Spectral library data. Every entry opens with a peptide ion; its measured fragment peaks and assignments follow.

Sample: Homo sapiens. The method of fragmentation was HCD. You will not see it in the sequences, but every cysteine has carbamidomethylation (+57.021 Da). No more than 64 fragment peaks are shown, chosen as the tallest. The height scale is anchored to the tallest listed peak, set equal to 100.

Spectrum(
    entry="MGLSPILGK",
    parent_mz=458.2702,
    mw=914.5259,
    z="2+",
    msms=[(794.4761, 3), (784.4933, 100, "y8"), (766.4831, 7, "y8-H2O"), (727.4718, 26, "y7"), (709.4614, 2, "y7-H2O"), (638.3868, 3), (614.3880, 68, "y6"), (610.3898, 2), (596.3773, 8, "y6-H2O"), (581.3687, 10), (563.3576, 10), (553.3723, 7), (527.3564, 87, "y5"), (524.3441, 2), (509.3442, 6), (468.2823, 12), (450.2716, 8), (440.2863, 5), (434.2695, 5), (433.2462, 3), (430.3042, 7, "y4"), (411.2613, 17, "internal LSPI"), (399.2603, 6), (393.2485, 4), (389.1871, 3, "b4"), (383.2661, 8), (381.2528, 5, "internal PILG"), (371.1752, 6, "b4-H2O"), (366.2373, 2), (355.1981, 4, "internal GLSP"), (353.2551, 2), (337.1869, 4), (324.2283, 15, "internal PIL"), (317.2189, 67, "y3"), (302.1540, 19, "b3"), (299.2085, 4, "y3-H2O"), (298.1766, 22, "internal LSP"), (280.1662, 11, "internal LSP-H2O"), (268.1665, 2), (264.1814, 6, "y5++"), (258.1454, 8, "internal GLS"), (257.1323, 3), (254.1500, 3), (240.1341, 4, "internal GLS-H2O"), (228.1710, 3), (226.1547, 3), (211.1444, 21, "internal PI"), (204.1346, 31, "y2"), (201.1234, 10, "internal LS"), (189.0694, 59, "b2"), (187.1080, 3, "y2-NH3"), (186.1239, 8, "y2-H2O"), (185.0925, 4, "internal SP"), (183.1493, 22, "internal PI-CO"), (173.1286, 6, "internal LS-CO"), (171.1127, 3, "internal GL"), (161.0746, 14, "a2"), (157.0973, 3, "internal SP-CO"), (147.1130, 11, "y1"), (144.0479, 5), (143.1180, 4, "internal GL-CO"), (130.0867, 5, "y1-NH3"), (129.1025, 14, "y1-H2O"), (116.0534, 6)]
)
P(correct): 99%